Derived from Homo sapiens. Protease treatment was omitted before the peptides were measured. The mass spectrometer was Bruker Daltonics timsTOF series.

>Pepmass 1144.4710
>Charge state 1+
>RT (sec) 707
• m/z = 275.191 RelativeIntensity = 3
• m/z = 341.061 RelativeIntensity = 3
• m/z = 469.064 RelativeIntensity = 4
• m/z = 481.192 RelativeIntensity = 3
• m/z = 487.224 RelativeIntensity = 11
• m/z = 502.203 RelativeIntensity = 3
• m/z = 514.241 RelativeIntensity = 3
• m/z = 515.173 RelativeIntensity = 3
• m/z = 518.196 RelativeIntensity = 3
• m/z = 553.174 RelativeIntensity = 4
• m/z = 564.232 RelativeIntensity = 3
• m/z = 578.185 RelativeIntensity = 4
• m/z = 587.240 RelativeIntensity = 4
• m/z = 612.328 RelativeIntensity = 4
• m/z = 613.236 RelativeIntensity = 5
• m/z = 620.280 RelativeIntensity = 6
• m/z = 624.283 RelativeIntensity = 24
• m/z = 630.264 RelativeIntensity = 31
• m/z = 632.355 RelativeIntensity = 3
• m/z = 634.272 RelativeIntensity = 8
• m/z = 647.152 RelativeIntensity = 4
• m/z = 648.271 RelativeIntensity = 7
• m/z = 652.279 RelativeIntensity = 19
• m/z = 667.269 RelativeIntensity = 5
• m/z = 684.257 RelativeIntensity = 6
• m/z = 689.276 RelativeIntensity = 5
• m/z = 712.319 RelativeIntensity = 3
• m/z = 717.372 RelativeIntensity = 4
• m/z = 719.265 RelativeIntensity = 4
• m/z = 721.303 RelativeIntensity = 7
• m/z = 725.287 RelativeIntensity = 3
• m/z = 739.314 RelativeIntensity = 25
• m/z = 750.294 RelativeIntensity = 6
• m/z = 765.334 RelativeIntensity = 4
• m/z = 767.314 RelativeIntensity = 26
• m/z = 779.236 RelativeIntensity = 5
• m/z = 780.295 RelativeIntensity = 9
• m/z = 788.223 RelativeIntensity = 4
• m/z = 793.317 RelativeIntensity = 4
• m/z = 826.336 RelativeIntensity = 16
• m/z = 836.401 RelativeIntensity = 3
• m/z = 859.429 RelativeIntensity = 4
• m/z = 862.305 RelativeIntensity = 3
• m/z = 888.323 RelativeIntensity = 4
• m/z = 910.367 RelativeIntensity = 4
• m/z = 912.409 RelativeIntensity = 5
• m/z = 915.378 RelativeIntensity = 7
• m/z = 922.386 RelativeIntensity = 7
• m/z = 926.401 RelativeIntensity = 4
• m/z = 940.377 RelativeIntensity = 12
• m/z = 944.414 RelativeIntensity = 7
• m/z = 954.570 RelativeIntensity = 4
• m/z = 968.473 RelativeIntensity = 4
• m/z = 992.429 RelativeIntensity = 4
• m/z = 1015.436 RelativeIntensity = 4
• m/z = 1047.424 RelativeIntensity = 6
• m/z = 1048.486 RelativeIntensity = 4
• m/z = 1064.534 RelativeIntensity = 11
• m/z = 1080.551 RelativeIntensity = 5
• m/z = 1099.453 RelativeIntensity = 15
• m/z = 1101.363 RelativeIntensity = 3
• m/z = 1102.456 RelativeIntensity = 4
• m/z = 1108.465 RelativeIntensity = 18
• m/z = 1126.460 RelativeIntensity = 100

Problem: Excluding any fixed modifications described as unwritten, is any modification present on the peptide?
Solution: No reportable modification.

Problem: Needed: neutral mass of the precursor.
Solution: A neutral mass of 1143.464 Da follows from (m/z − 1.00728) × 1.

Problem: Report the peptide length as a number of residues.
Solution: Peptide length = 9 residues.

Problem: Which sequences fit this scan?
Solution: ETFHHSSNW (0.99)

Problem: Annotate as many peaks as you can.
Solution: 613.236 -> y_5-NH3, 624.283 -> a_5, 630.264 -> y_5, 634.272 -> b_5-H2O, 652.279 -> b_5, 721.303 -> b_6-H2O, 739.314 -> b_6, 750.294 -> y_6-NH3, 767.314 -> y_6, 826.336 -> b_7, 922.386 -> b_8-H2O, 940.377 -> b_8, 1015.436 -> y_8, 1126.460 -> precursor-H2O